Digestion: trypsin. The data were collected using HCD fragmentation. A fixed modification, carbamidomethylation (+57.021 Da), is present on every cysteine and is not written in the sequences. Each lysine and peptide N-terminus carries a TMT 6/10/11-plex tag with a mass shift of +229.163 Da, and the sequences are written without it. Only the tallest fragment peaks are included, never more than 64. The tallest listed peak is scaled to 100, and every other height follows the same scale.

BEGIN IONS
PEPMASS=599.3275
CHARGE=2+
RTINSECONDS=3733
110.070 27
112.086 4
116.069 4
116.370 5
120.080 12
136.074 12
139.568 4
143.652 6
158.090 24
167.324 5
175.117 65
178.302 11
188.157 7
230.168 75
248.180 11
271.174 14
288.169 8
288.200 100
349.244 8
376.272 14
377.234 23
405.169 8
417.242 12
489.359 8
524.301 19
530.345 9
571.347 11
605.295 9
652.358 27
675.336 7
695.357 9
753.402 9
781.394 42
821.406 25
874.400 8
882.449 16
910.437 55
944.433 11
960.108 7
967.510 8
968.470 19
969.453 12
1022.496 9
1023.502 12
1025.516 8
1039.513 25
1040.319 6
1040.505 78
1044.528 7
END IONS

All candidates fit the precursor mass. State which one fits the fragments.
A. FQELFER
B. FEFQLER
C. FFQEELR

It's C: FFQEELR. Number of matched b and y ions: 3 for A, 5 for B and 9 for C.

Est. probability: 99%
Fragment ions: y_2 at 288.200, cleaved tag at 230.168, y_1 at 175.117, b_5 at 910.437, b_4 at 781.394, b_3 at 652.358, y_6 at 821.406, y_1-NH3 at 158.090, b_1 at 377.234, b_2 at 524.301, a_5 at 882.449, y_2-NH3 at 271.174, immonium F at 120.080, y_3 at 417.242, a_4 at 753.402, int. FQE at 405.169, immonium R-NH3 at 112.086